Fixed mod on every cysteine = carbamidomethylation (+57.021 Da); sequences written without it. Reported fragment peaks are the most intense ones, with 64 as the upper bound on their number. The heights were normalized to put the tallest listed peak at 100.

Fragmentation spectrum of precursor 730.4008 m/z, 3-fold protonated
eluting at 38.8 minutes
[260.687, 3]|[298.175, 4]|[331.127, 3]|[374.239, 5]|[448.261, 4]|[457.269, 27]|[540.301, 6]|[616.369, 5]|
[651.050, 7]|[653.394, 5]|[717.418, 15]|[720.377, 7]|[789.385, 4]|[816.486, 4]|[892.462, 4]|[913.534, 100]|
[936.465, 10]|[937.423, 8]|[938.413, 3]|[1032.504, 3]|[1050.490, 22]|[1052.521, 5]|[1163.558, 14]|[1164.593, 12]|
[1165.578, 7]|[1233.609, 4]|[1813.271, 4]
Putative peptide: LIMQYASENLIPVTLELGGK
Confidence: high
Mods: none | Theoretical neutral mass: 2188.1813 Da | Precursor mass error: -0.4 ppm | Intensity explained: 78% | Backbone bonds with an ion: 9 of 19 | Protein match: Aldehyde dehydrogenase family protein (MXAN_5040, Q1D2C8) | Residues: 247-266 | Protein's organism: Myxococcus xanthus | Residues the ladder does not order: L1-A6, S7-E8, L15-E16, L17-K20
Fragment assignments:
ion	m/z
y4	374.239
y6	616.369
y7	717.418
y8	816.486
y9	913.534
y9(2+)	457.269
b6	720.377
b8	936.465
b9	1050.490
b10	1163.558
y9-H2O(2+)	448.261
b7-H2O	789.385
int PVT	298.175
int SEN	331.127
int PVTLE	540.301

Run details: The specimen is from Myxococcus xanthus DK 1622. The peptides come from proteins digested with trypsin. The peptide ions were fragmented by HCD; the mass spectrometer was Orbitrap Exploris 480.